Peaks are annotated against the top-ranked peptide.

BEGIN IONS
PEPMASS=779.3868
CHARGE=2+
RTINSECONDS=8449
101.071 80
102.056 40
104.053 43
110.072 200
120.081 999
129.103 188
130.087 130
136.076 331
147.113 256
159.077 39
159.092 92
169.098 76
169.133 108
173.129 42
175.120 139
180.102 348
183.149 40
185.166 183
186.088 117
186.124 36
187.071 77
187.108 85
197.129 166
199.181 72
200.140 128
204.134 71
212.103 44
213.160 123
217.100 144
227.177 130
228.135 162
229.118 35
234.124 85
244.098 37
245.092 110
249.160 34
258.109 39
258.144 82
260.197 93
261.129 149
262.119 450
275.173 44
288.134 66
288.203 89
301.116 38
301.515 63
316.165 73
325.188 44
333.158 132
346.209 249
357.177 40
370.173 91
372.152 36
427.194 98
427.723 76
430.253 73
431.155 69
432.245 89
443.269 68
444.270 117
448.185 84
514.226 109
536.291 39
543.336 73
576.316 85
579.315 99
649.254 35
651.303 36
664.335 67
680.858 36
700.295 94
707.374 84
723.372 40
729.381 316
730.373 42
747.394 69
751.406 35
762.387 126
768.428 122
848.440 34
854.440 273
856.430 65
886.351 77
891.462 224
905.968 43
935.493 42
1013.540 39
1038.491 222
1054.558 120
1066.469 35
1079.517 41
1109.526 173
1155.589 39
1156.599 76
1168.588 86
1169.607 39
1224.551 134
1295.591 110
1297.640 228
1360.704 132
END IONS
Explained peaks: 120.081 [imm. F] | 136.076 [imm. Y] | 147.113 [y1] | 1297.640 [y11] | 129.103 [y1-H2O] | 197.129 [b2-CH4SO] | 261.129 [b2] | 333.158 [int QFG] | 130.087 [y1-NH3] | 1054.558 [y9] | 579.315 [y5] | 260.197 [y2] | 432.245 [y4] | 448.185 [int QFGD] | 707.374 [y6] | 101.071 [imm. Q] | 104.053 [imm. M] | 102.056 [imm. E]
Call: LM(ox)ENYLAQFGDIK (prob. 99%)
Mods: oxidation on M2 | Bond coverage: 7 of 12 | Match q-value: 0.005 | Protein: Bridging integrator 2 (BIN2, Q5ZKL7) | Position in protein: 122-134 | Species: Gallus gallus

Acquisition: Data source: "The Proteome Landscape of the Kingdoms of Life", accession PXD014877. Recorded for this sample: organism: Gallus gallus; fraction: high-pH fraction 7. The digest was prepared with trypsin. MS2 spectra: HCD, acquired on Q Exactive.